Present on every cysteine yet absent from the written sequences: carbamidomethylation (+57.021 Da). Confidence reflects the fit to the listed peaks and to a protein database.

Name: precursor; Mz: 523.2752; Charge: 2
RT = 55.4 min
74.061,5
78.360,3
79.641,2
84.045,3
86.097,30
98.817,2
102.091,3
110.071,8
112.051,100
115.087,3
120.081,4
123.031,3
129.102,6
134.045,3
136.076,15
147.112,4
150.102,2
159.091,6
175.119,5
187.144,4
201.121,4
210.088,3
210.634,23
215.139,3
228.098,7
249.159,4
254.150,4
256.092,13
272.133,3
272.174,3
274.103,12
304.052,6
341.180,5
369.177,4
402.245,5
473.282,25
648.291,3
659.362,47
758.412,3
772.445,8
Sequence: DGTLWAINR
Match probability: 0.99
Theoretical neutral mass: 1044.5352 Da | Precursor mass error: +0.6 ppm | Explained intensity: 41% | Order not shown by the fragments: D1-T3, I7-N8
Fragment assignments:
mz,ion
74.06,imm T
86.10,imm L/I
159.09,imm W
175.12,y1
256.09,b3-18
272.13,y2-17
274.10,b3
369.18,b4-18
402.25,y3
473.28,y4
659.36,y5
772.45,y6

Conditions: This one is from Toxoplasma gondii. enzyme=trypsin. Instrument of acquisition: Q Exactive HF.